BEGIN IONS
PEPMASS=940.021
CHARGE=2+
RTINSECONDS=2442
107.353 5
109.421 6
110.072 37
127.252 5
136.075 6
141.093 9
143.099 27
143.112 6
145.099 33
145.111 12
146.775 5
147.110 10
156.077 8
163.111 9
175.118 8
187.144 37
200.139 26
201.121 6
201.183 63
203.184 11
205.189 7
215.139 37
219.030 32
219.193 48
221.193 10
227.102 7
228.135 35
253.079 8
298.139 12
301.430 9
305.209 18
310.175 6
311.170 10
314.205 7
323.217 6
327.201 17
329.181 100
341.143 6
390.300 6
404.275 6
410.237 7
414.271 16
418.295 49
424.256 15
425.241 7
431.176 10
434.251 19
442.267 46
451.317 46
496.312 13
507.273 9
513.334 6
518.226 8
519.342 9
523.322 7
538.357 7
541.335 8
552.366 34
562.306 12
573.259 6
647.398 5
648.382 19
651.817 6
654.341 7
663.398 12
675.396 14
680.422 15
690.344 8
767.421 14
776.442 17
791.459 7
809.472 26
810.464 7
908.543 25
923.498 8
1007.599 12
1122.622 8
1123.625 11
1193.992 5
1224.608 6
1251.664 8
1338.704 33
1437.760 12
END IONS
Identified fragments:
y1+: 451.317
y2+: 552.366
y3+: 680.422
y4+: 809.472
y5+: 908.543
y6+: 1007.599
y7+: 1122.622
y8+: 1251.664
y9+: 1338.704
y10+: 1437.760
b2+: 215.139
b3+: 329.181
b4+: 442.267
b5+: 541.335
y3-NH3+: 663.398
y4-H2O+: 791.459
y11-NH3++: 767.421
b3-H2O+: 311.170
b4-H2O+: 424.256
b4-NH3+: 425.241
b5-H2O+: 523.322
a2+: 187.144
a4+: 414.271
internal-NLV: 327.201
internal-VSED: 431.176
y7+ isotope: 1123.625
Proposed peptide: TLNLVSEDVVEQTK(itraq8) (high)
PTMs: an iTRAQ 8-plex tag on K14
Chemical formula: C74[13C]7H139N20[15N]O29
Calculated monoisotopic mass: 1878.0253 Da
Intensity explained: 43%
Protein: Uncharacterized protein (C7M84_008115, A0A3R7PPZ0)
Position in protein: 44-57
Order not shown by the fragments: T1-L2

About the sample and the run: Species: Penaeus vannamei. Sample details: material: hepatopancreas; treatment: white spot syndrome virus infection; time: 12 h post infection. The proteins were cleaved with trypsin. The mass spectrometer used for acquisition was Q Exactive HF.